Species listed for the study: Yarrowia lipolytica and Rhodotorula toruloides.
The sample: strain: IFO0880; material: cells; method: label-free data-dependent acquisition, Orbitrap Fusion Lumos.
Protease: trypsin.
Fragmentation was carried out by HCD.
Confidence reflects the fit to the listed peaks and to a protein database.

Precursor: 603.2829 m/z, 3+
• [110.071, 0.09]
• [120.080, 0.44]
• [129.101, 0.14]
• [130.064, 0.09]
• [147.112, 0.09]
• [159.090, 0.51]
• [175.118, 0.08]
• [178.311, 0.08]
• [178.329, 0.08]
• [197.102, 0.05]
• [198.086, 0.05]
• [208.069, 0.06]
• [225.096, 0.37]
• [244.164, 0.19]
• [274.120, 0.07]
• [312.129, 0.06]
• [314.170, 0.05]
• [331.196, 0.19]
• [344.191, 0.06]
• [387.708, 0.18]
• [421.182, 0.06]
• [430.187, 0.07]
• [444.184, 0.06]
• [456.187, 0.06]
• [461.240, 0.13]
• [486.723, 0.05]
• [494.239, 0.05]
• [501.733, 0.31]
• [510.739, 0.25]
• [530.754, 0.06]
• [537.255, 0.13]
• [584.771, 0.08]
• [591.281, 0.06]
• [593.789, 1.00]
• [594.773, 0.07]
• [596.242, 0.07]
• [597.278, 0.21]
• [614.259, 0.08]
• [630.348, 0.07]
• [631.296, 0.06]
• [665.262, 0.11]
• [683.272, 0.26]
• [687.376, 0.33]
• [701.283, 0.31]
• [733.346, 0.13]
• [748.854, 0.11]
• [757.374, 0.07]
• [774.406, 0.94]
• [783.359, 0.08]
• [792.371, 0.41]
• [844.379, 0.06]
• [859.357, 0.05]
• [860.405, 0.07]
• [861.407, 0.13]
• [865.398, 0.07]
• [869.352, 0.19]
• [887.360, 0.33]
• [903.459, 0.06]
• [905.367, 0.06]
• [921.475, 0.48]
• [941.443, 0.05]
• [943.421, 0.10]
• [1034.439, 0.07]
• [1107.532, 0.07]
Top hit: SHSGSGTSWFSGGNKPSK, 99%
Formula: C77H114N24O27; Monoisotopic mass: 1806.8285 Da; Intensity explained: 61%; Backbone bonds with an ion: 10 of 17; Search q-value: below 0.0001; Neutral mass: 1806.827 Da; Stretches of unproven order: S1-H2, G4-S5, G6-S8, G13-K15, P16-S17
Peak assignments:
y8	774.406
immonium W	159.090
y9	921.475
immonium F	120.080
y16++	792.371
b2	225.096
y7	687.376
b9	887.360
b8	701.283
b8-H2O	683.272
precursor-H2O+++	597.278
b9-H2O	869.352
y3	331.196
y8++	387.708
y1-H2O	129.101
y9++	461.240
y15++	748.854
immonium H	110.071
y1	147.112
y6	630.348
b7-H2O	596.242
y8-NH3	757.374
b5	456.187
y9-H2O	903.459
internal SWF	421.182
b3	312.129
y7++	344.191
b9++	444.184
y3-NH3	314.170
a2	197.102